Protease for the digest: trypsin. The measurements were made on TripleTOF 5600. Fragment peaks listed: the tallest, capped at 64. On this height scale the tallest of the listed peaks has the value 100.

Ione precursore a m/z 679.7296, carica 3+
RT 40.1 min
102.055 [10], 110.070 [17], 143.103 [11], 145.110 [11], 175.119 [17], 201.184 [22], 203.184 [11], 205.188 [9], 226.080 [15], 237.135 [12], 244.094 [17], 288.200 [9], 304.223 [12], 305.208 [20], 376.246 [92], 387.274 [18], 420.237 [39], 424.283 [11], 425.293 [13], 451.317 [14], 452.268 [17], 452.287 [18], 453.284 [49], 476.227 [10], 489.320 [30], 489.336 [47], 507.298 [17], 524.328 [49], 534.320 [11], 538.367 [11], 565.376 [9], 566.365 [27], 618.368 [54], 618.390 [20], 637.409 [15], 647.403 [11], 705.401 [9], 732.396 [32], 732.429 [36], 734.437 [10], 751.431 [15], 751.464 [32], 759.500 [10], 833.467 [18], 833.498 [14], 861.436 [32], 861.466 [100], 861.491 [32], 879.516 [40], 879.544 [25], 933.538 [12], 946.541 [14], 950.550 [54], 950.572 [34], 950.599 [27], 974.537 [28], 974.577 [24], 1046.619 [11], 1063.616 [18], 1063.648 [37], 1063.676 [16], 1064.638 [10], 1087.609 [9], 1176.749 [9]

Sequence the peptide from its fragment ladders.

For the precursor at m/z 679.7296 in charge state 3+, the neutral mass is 2036.167 Da.

The y series goes from the C-terminus, and its starting value is water plus a proton (19.018):
y1 175.119: +156.101 = R
y2 288.200: +113.081 = L/I
y3 387.274: +99.074 = V
y4 524.328: +137.054 = H
y5 637.409: +113.081 = L/I
y6 751.464: +114.055 = N
y7 879.516: +128.052 = Q
y8 950.550: +71.034 = A
y9 1063.648: +113.098 = L/I
MH+ minus the last y ion: 973.53 = an unresolved gap

Reading from the N-terminal end, the b series starts at a proton (1.007):
b1 376.246: +375.239 = A with the terminal +304.21
b2 489.336: +113.090 = L/I
b3 618.368: +129.032 = E
b4 732.429: +114.061 = N
b5 861.466: +129.037 = E
b6 974.537: +113.071 = L/I
b7 1087.609: +113.072 = L/I

Sequence matched: [iTRAQ8plex]-AIENELLAQNIHVIR (theoretical mass 2036.169 Da). The ladders do not distinguish L from I.

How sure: firm
Fragment ions:
102.055  imm E
110.070  imm H
175.119  y1
226.080  int EN-H2O
237.135  int HV
244.094  int EN
288.200  y2
376.246  b1
387.274  y3
489.336  b2
507.298  y4-NH3
524.328  y4
618.368  b3
637.409  y5
732.429  b4
734.437  y6-NH3
751.464  y6
833.467  a5
861.466  b5
879.516  y7
933.538  y8-NH3
950.550  y8
974.537  b6
1046.619  y9-NH3
1063.648  y9
1087.609  b7